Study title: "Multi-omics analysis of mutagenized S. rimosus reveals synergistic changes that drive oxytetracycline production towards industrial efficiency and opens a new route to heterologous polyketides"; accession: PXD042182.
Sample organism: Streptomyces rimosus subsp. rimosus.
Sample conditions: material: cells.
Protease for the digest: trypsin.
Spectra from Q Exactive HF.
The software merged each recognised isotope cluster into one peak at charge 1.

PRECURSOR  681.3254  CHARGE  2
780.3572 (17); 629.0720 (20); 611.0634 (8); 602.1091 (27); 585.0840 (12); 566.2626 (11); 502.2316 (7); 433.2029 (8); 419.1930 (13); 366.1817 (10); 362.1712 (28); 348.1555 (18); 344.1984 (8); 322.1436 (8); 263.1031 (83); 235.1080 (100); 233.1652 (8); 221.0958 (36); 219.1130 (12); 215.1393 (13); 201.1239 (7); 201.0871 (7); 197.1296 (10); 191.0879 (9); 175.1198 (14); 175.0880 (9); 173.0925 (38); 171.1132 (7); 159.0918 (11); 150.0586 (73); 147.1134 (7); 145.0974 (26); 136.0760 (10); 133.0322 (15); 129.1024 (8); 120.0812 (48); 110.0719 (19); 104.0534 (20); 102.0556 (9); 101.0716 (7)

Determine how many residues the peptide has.
The peptide is 12 residues long.

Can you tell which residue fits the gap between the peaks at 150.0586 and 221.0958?
Subtraction gives 71.0372, which matches the residue mass of alanine (A) (71.0371).

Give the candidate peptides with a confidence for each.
{"DFVAEFAFITAM": 0.99}

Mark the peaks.
102.0556 [imm. E], 104.0534 [imm. M], 120.0812 [imm. F], 145.0974 [internal TA-CO], 150.0586 [y1], 171.1132 [internal VA], 173.0925 [internal TA], 197.1296 [internal IT-H2O], 201.0871 [internal AE], 215.1393 [internal IT], 219.1130 [internal FA], 221.0958 [y2], 235.1080 [a2], 263.1031 [b2], 322.1436 [y3], 348.1555 [internal AEF], 362.1712 [b3], 366.1817 [internal FAF], 419.1930 [internal AEFA], 780.3572 [b7]

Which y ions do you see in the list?
y1, y2 and y3.

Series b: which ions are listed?
b2, b3 and b7.

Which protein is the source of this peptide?
Argininosuccinate lyase (argH, A0ABY3ZA43), residues 241 to 252.